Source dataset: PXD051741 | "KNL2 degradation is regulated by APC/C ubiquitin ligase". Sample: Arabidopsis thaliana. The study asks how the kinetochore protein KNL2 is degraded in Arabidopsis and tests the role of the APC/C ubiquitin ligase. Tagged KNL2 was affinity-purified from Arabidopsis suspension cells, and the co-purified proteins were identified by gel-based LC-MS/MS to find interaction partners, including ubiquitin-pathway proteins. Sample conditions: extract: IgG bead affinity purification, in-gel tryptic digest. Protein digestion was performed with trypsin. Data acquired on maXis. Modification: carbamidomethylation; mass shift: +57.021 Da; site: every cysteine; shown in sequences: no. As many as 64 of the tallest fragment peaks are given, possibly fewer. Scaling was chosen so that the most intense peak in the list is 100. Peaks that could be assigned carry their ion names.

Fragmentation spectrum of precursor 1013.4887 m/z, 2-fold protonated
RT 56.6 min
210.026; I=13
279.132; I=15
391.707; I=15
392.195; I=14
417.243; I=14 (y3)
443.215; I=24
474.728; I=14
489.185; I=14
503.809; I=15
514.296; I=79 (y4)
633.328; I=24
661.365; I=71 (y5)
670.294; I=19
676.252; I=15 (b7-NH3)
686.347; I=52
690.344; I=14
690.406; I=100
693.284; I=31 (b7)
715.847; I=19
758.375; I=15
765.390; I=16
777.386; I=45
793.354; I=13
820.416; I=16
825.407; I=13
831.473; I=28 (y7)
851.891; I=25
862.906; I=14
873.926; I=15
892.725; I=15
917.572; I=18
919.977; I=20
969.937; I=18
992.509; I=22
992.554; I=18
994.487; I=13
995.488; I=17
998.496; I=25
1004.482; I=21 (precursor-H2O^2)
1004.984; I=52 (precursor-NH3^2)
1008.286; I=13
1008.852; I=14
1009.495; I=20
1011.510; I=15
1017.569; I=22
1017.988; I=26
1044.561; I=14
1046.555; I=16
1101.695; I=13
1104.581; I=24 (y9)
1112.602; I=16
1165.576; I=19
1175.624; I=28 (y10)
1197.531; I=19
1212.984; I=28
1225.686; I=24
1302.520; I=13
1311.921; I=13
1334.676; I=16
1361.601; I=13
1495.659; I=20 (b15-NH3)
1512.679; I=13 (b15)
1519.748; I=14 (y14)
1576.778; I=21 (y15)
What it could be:
1) YNTAGGEGTALCGIFPEIR | 0.99
Chemical formula: C88H136N24O29S; Error: +0.1 ppm; Share of listed intensity explained: 30%; Neutral mass: 2024.963 Da; Stretches of unproven order: Y1-A4, G6-E7, G8-T9, L11-C12, G13-I14, E17-R19